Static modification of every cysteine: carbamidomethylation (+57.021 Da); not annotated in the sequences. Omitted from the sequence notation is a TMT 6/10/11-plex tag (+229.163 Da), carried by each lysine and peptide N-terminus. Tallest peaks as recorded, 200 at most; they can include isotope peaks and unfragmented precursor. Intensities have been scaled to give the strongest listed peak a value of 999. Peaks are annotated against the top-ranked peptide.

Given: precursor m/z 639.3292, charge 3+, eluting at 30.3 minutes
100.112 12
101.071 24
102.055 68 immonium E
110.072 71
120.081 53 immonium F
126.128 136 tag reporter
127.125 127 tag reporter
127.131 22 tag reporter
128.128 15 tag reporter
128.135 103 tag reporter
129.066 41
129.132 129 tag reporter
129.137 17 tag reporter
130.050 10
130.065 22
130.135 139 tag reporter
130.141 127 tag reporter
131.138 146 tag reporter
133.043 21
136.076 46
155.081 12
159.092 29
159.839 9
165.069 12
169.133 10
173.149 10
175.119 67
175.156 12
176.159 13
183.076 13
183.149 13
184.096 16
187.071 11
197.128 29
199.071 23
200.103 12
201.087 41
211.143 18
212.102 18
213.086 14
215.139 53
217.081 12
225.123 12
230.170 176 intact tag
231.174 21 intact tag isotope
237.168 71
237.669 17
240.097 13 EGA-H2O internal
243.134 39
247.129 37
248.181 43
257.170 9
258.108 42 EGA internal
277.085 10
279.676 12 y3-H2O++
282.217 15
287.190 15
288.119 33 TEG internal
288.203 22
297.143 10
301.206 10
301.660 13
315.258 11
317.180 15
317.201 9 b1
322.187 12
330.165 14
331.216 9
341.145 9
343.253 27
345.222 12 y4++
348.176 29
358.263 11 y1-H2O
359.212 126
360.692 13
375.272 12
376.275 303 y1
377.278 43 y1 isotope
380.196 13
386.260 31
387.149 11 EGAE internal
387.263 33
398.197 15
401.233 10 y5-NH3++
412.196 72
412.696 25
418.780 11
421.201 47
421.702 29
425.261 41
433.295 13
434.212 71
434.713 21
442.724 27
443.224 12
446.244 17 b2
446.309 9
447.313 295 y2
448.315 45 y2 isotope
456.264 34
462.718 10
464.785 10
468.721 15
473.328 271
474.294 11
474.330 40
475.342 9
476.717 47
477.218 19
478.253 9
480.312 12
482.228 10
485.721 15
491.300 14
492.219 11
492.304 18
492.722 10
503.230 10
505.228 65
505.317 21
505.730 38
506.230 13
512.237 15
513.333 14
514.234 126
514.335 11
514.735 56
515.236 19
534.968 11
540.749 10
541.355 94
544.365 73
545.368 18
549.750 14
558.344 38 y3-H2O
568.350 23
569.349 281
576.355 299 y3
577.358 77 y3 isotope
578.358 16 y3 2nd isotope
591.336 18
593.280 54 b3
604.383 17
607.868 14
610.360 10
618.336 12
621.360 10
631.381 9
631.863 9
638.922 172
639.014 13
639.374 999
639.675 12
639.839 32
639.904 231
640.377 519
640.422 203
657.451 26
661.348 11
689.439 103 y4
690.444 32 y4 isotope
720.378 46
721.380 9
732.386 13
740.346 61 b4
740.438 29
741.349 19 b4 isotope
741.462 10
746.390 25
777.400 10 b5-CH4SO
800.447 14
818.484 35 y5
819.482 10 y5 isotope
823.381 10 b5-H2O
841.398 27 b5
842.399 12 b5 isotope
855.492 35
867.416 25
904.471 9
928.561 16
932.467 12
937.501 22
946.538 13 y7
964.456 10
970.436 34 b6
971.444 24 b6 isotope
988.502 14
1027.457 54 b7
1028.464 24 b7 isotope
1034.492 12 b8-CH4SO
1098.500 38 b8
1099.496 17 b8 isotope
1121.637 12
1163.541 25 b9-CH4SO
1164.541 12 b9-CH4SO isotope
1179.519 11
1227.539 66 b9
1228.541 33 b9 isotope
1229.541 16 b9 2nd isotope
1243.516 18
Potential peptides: {"SEM[+15.9949]FTEGAEIEAK": "very strong"}
Mass error: +0.4 ppm
Explained intensity: 36%
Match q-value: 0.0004
Organism: Oceanidesulfovibrio marinus
Observed mass: 1914.966 Da
Cleavage: one end was not made by the enzyme

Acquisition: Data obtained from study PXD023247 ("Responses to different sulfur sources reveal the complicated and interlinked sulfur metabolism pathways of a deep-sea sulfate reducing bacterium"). Sample species: Oceanidesulfovibrio marinus. Conditions of this sample: run type: fraction series; strain: CS1; material: cells. The protease here was trypsin. How were the spectra acquired? On Q Exactive Plus, using HCD.